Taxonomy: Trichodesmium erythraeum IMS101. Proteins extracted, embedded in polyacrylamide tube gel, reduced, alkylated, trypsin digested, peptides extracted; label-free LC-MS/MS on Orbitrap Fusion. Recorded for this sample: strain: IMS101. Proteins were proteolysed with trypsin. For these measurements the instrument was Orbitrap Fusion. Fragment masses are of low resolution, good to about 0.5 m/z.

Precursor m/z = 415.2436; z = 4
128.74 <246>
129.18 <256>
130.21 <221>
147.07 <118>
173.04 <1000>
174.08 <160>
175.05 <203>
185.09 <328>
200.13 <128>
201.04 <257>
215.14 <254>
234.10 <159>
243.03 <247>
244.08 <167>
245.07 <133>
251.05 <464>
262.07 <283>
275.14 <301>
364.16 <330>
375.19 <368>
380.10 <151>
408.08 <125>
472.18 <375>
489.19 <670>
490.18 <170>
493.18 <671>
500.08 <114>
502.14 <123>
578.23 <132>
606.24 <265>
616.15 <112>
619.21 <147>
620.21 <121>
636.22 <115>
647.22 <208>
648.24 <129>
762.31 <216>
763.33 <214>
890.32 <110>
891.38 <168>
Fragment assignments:
- 147.07: y1
- 185.09: a2
- 275.14: y2
- 502.14: y8++
- 647.22: y5
- 762.31: y6
- 890.32: y7
Assignment: VISLLEIKDWADKK, probability 90%
Mods: none | Molecular formula: C77H128N18O22 | Calculated mass: 1656.9451 Da | Error: +0.1 ppm | Intensity explained: 14% | Cleavages seen: 6 of 13 | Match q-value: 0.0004 | Precursor neutral mass: 1656.945 Da